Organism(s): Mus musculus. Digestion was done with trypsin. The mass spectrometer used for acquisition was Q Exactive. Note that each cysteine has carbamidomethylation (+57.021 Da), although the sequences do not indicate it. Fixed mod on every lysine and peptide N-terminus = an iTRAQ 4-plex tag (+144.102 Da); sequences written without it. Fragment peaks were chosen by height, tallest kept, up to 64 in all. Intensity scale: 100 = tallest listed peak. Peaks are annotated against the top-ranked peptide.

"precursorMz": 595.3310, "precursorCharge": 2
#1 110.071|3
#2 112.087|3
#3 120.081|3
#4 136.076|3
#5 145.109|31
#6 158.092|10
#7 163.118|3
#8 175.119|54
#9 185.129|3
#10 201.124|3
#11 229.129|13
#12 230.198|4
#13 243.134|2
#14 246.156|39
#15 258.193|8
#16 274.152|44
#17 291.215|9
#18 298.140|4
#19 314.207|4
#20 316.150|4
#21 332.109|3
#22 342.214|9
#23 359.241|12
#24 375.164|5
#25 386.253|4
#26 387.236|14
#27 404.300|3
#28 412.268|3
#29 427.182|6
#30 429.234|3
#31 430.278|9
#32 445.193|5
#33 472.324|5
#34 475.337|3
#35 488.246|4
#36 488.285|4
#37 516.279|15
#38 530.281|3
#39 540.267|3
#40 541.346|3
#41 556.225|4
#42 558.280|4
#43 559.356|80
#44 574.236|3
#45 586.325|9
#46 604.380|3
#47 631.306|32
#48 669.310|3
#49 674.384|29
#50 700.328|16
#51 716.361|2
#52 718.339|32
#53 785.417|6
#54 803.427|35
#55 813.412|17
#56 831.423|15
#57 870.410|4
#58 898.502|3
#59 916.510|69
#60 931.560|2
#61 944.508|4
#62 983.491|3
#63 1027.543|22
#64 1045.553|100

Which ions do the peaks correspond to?
y1 +R (175.119) | y2 +A (246.156) | y3 +L (359.241) | y4 +L (472.324) | y5 +S (559.356) | y6 +D (674.384) | y7 +E (803.427) | y8 +L (916.510) | b1 +E (274.152) | b2 +L (387.236) | b3 +E (516.279) | b4 +D (631.306) | b5 +S (718.339) | b6 +L (831.423) | b7 +L (944.508) | y1-NH3 (158.092) | y2-NH3 (229.129) | y3-NH3 (342.214) | y5-H2O (541.346) | y7-H2O (785.417) | y8-H2O (898.502) | b5-H2O (700.328) | b6-H2O (813.412) | a3 (488.285) | precursor-H2O++ (586.325) | internal LA (185.129) | internal SL (201.124) | internal LE (243.134) | internal DSL-H2O (298.140) | internal SLL (314.207) | internal DSL (316.150) | internal EDS (332.109) | internal DSLL (429.234) | internal LEDS (445.193) | imm(R-NH3) (112.087) | cleaved tag (145.109)

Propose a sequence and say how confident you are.
ELEDSLLAR
Confidence in the match: 0.99

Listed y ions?
y1, y2, y3, y4, y5, y6, y7 and y8.

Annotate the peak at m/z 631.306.
The ion b4 gives the peak at m/z 631.306; it corresponds to the first 4 residues (ELED), charge 1+.